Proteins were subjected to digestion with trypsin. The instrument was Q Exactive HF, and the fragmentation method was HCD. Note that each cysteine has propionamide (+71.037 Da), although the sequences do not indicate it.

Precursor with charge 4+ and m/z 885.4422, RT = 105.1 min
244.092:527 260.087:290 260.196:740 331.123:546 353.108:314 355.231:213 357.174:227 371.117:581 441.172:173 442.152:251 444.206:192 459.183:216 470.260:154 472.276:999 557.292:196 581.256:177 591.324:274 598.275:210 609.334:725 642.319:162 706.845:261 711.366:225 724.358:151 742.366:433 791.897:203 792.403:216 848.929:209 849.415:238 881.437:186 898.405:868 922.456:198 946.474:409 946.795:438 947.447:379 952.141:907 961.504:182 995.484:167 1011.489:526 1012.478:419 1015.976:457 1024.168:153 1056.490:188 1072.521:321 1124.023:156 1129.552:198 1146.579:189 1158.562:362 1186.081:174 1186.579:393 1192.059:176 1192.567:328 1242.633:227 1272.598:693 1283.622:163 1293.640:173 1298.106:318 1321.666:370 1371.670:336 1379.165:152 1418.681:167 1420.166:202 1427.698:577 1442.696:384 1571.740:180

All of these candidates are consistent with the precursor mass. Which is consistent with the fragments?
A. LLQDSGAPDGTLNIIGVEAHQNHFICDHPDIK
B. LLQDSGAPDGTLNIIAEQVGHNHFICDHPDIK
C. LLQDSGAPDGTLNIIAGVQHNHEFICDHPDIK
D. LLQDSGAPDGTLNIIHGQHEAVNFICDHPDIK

D, peptide LLQDSGAPDGTLNIIHGQHEAVNFICDHPDIK. Matching the b and y ions to the spectrum gives 19 for A, 19 for B, 19 for C and 24 for D.

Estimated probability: 0.99
Marked peaks: 260.196 [y2]; 472.276 [y4]; 609.334 [y5]; 724.358 [y6]; 898.405 [y7]; 1011.489 [y8]; 1158.562 [y9]; 1272.598 [y10]; 1371.670 [y11]; 1442.696 [y12]; 1571.740 [y13]; 947.447 [y16++]; 1015.976 [y17++]; 1072.521 [y18++]; 1186.081 [y20++]; 1242.633 [y21++]; 1321.666 [y23++]; 881.437 [y23+++]; 1379.165 [y24++]; 1427.698 [y25++]; 952.141 [y25+++]; 355.231 [b3]; 470.260 [b4]; 557.292 [b5]; 591.324 [y5-H2O]; 1418.681 [y25-H2O++]; 244.092 [internal-QD]; 260.087 [internal-DSG]; 331.123 [internal-QDS]; 357.174 [internal-LQD]; 444.206 [internal-LQDS]; 1186.579 [y20++ 13C]